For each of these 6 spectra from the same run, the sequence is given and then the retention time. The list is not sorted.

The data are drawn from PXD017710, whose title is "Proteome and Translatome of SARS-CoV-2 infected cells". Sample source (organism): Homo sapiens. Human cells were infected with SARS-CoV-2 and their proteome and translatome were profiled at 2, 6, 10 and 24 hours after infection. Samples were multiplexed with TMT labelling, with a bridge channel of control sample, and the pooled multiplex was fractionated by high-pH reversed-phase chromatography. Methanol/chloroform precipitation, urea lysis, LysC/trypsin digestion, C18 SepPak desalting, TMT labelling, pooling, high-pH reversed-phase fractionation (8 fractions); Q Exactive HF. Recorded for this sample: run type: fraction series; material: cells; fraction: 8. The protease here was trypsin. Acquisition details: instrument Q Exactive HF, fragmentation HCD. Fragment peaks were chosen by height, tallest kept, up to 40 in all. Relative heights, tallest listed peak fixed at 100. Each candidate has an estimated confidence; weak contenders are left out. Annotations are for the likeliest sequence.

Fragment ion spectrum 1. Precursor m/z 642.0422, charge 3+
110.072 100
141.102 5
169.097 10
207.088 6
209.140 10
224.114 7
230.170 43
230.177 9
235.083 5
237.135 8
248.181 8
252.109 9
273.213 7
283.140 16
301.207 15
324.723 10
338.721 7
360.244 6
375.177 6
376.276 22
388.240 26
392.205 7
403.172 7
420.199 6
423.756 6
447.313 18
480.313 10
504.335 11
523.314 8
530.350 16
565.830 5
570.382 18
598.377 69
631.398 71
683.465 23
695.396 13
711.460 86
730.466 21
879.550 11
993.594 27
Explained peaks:
110.07 imm. H
141.10 int(PA-CO)
169.10 int(PA)
209.14 int(HV-CO)
224.11 int(NH-CO)
230.17 intact tag
237.14 int(HV)
252.11 int(NH)
273.21 a1
283.14 int(PAN)
301.21 b1
360.24 a2
376.28 y1
388.24 b2
420.20 int(PANH)
447.31 y2
530.35 y3-CH4SO
565.83 b9++
570.38 a4
598.38 b4
631.40 y4-CH4SO
683.47 a5
695.40 y4
711.46 b5
730.47 y5-CH4SO
879.55 b7
993.59 b8
Proposed sequence: (tmt)-ASPLLPANHVTM(ox)AK(tmt)
Certainty: 0.99
Close rivals: none
Retention time: 51.6 min

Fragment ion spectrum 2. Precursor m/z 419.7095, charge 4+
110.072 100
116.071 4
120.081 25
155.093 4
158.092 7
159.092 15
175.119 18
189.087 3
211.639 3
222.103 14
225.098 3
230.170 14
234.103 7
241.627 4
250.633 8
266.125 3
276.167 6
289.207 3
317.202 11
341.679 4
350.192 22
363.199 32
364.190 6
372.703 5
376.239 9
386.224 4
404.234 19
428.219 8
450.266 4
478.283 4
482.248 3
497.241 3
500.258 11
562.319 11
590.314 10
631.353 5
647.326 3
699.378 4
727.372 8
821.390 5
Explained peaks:
110.07 imm. H
120.08 imm. F
158.09 y1-NH3
159.09 imm. W
175.12 y1
189.09 int(ST)
225.10 int(HS)
230.17 intact tag
241.63 y4-H2O++
250.63 y4++
266.13 int(HQ)
276.17 y2
289.21 a1
317.20 b1
363.20 y3
364.19 b4++
376.24 a2
386.22 b2-H2O
404.23 b2
428.22 b5++
482.25 y4-H2O
500.26 y4
562.32 a3
590.31 b3
647.33 y5
699.38 a4
727.37 b4
821.39 y7
Proposed sequence: (tmt)-SSWHQSSFHSTR
Certainty: 0.99
Close rivals: none
Retention time: 12.6 min

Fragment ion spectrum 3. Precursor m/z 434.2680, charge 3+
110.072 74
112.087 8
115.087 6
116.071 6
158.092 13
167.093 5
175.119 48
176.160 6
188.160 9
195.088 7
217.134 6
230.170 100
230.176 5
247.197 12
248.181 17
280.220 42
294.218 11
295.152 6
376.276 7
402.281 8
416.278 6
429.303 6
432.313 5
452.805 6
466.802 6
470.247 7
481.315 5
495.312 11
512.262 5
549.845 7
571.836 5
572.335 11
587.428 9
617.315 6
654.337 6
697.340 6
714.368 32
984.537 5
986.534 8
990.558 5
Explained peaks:
110.07 imm. H
112.09 imm. R-NH3
158.09 y1-NH3
167.09 int(GH-CO)
175.12 y1
195.09 int(GH)
230.17 intact tag
294.22 b1++
295.15 y2-NH3
416.28 b3++
466.80 b4++
470.25 y4
495.31 b5++
587.43 b1
617.32 y5
697.34 y6-NH3
714.37 y6
Proposed sequence: (tmt)-K(tmt)PFTGHR
Certainty: 0.99
Close rivals: none
Retention time: 14.5 min

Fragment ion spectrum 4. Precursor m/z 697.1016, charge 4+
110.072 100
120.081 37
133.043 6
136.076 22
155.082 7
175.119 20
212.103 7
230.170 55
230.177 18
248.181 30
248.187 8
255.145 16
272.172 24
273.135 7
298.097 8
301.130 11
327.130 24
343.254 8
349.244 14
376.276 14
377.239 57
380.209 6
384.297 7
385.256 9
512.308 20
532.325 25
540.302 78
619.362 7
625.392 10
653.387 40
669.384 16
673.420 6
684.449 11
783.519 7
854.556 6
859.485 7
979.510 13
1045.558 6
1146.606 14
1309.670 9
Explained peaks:
110.07 imm. H
120.08 imm. F
133.04 imm. C(cam)
136.08 imm. Y
155.08 int(PG)
175.12 y1
212.10 int(PGG)
230.17 intact tag
255.15 y2-NH3
272.17 y2
273.14 int(HY-CO)
298.10 int(C(cam)H)
301.13 int(HY)
327.13 int(PGGD)
349.24 a1
377.24 b1
385.26 y3
512.31 a2
532.33 y4
540.30 b2
625.39 a3
653.39 b3
669.38 y5
979.51 b7
1045.56 y8
1146.61 y9
1309.67 y10
Proposed sequence: (tmt)-FYIPGGDVTC(cam)HYTFTQHFIPR
Certainty: 0.99
Close rivals: none
Retention time: 105.7 min

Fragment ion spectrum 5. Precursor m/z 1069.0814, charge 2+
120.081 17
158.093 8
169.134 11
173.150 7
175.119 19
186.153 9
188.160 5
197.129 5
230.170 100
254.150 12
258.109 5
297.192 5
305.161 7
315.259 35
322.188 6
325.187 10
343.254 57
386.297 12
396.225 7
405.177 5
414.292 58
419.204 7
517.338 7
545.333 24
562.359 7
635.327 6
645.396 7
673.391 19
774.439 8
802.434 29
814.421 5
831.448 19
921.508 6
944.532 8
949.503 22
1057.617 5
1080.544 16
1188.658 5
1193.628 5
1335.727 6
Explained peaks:
120.08 imm. F
158.09 y1-NH3
169.13 int(PV-CO)
175.12 y1
197.13 int(PV)
230.17 intact tag
254.15 int(PVG)
258.11 int(QE)
305.16 y2-NH3
315.26 a1
322.19 y2
325.19 int(PVGA)
343.25 b1
386.30 a2
396.23 int(PVGAA)
405.18 int(QEF)
414.29 b2
419.20 y3-NH3
517.34 a3
545.33 b3
635.33 y6
645.40 a4
673.39 b4
774.44 a5
802.43 b5
814.42 y8-NH3
831.45 y8
921.51 a6
944.53 y9
949.50 b6
1057.62 y10
1080.54 b7
1188.66 y11
1193.63 b8
1335.73 y12
Proposed sequence: (tmt)-LAMQEFMILPVGAANFR
Certainty: 0.99
Close rivals: none
Retention time: 127.2 min

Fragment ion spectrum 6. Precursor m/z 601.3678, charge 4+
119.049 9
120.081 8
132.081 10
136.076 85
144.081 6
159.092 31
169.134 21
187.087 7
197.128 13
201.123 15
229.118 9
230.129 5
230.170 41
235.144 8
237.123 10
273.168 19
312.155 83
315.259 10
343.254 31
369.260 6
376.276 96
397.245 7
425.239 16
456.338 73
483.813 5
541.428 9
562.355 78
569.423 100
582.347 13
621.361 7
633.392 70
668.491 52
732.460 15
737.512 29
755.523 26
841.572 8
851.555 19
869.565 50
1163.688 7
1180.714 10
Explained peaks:
136.08 imm. Y
159.09 imm. W
169.13 int(PV-CO)
197.13 int(PV)
201.12 int(DI-CO)
229.12 int(DI)
230.17 intact tag
273.17 y2-NH3++
312.16 int(PVD)
315.26 a1
343.25 b1
376.28 y1
425.24 int(PVDI)
456.34 b2
541.43 a3
562.36 y2
569.42 b3
633.39 y3
668.49 b4
732.46 y4
737.51 b5-H2O
755.52 b5
841.57 a6
851.56 b6-H2O
869.57 b6
1163.69 b9-NH3
1180.71 b9
Proposed sequence: (tmt)-LLIVSNPVDILTYVAWK(tmt)
Certainty: 0.85
Close rivals: (tmt)-LIIVSNPVDILTYVAWK(tmt) [0.10]
Retention time: 128.6 min